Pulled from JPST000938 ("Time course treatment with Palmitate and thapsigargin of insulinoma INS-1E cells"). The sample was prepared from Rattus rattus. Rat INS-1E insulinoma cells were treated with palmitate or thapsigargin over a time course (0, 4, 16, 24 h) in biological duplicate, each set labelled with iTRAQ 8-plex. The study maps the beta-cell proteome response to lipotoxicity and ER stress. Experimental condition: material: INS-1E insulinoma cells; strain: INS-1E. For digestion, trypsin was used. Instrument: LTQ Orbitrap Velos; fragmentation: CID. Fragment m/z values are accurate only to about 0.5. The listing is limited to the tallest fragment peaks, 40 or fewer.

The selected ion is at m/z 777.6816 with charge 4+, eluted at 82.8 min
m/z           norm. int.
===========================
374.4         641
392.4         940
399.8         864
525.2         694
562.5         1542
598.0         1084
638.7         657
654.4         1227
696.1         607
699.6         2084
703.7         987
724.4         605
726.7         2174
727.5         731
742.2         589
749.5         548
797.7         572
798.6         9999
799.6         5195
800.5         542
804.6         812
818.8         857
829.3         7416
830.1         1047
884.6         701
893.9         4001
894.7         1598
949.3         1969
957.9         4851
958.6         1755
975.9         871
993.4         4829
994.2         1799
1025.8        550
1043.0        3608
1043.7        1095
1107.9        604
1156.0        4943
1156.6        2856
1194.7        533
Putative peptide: [iTRAQ8plex]-SPPLVPEVAQEIPLTLSVDDFRQPR
Match probability: 0.90
Mods: an iTRAQ 8-plex tag on the N-terminus; Elemental formula: C133[13C]7H227N36[15N]O42; Theoretical neutral mass: 3106.6970 Da; Precursor mass error: +0.1 ppm; Explained intensity: 70%; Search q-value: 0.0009; Measured neutral mass: 3106.697 Da; Stretches of unproven order: P2-L4, P6-E7, I12-D19, F21-R25
Labelled peaks: 392.4 -> b1, 562.5 -> b8++, 598.0 -> b9++, 699.6 -> b4, 703.7 -> y5, 726.7 -> b11++, 798.6 -> b5, 799.6 -> b5 iso1, 818.8 -> y6, 829.3 -> y14++, 884.6 -> y15-H2O++, 893.9 -> y15++, 957.9 -> y16++, 993.4 -> y17++, 1043.0 -> y18++, 1156.0 -> y20++